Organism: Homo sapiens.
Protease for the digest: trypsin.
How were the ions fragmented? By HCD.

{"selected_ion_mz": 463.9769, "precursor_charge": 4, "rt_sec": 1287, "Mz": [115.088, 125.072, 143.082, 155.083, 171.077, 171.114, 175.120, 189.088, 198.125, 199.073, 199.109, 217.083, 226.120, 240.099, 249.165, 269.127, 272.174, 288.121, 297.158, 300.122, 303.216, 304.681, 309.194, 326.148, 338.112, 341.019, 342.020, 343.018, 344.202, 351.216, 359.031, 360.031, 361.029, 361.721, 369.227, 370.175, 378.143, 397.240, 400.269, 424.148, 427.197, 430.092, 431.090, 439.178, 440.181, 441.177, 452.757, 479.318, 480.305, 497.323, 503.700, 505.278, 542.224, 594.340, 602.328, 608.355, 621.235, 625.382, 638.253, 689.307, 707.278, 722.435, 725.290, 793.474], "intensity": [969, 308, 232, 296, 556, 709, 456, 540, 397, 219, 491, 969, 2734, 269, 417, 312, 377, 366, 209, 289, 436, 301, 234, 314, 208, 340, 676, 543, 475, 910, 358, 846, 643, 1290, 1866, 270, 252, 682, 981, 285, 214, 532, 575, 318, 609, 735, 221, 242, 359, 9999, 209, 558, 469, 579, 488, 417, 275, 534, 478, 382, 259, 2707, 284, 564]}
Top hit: TPGNGDGGSTSEAPQPPRK (99%)
PTMs: none
Monoisotopic mass: 1851.8711 Da
Share of listed intensity explained: 68%
From protein: Mortality factor 4-like protein 2 (MORF4L2, Q15014)
Position in protein: 82-100
Species: Homo sapiens
Measured neutral mass: 1851.878 Da
Residues the ladder does not order: T1-P2, G3-N4, G7-T10, S11-E12, R18-K19
Ions assigned: {"internal PG": 155.083, "internal ST-H2O": 171.077, "a2": 171.114, "internal ST": 189.088, "internal PQ-CO": 198.125, "internal SE-H2O": 199.073, "b2": 199.109, "internal SE": 217.083, "internal PQ": 226.120, "y4++": 249.165, "internal PGN": 269.127, "internal SEA": 288.121, "internal APQ": 297.158, "y2": 303.216, "y5-NH3++": 304.681, "internal PGNG": 326.148, "internal PPR": 351.216, "y6++": 361.721, "b4": 370.175, "y7++": 397.240, "y3": 400.269, "b5": 427.197, "internal PGNGD": 441.177, "y8-H2O++": 452.757, "y4": 497.323, "y9++": 505.278, "b6": 542.224, "y5-NH3": 608.355, "y5": 625.382, "b8-H2O": 638.253, "y6": 722.435, "b9-H2O": 725.290, "y7": 793.474}